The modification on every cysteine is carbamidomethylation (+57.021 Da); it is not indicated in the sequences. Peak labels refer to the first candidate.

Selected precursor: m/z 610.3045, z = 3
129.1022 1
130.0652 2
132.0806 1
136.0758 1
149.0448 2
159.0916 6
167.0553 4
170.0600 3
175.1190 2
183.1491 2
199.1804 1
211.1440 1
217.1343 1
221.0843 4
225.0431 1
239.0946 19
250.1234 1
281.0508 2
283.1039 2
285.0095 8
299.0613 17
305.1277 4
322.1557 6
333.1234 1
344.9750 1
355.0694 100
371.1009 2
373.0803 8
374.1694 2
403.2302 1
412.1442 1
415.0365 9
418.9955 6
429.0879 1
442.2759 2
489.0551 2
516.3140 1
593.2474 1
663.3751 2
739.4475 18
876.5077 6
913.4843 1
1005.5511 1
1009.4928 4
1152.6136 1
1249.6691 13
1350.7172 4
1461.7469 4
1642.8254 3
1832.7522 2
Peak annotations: immonium Y at 136.0758 | immonium W at 159.0916 | y1 at 175.1190 | a2 at 322.1557 | int. PFE at 374.1694 | y4 at 442.2759 | y7 at 739.4475 | y8 at 876.5077 | y9 at 1005.5511 | y10 at 1152.6136 | y11 at 1249.6691 | y12 at 1350.7172 | y13-H2O at 1461.7469 | y14 at 1642.8254
Potential peptides:
1. WYETPFEHPSLPAVR (99%)
Modifications: none
Molecular formula: C87H121N21O23
Calculated mass: 1827.8944 Da
Precursor error: -1.5 ppm
Backbone bonds with an ion: 9 of 14
Precursor neutral mass: 1827.892 Da

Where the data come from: Sample: Pseudomonas aeruginosa BWHPSA046. Enzyme used for proteolysis: trypsin. Instrument: Q Exactive Plus. Peaks come from MaxQuant's processed lists, in which most multiply charged fragments are given as 1+.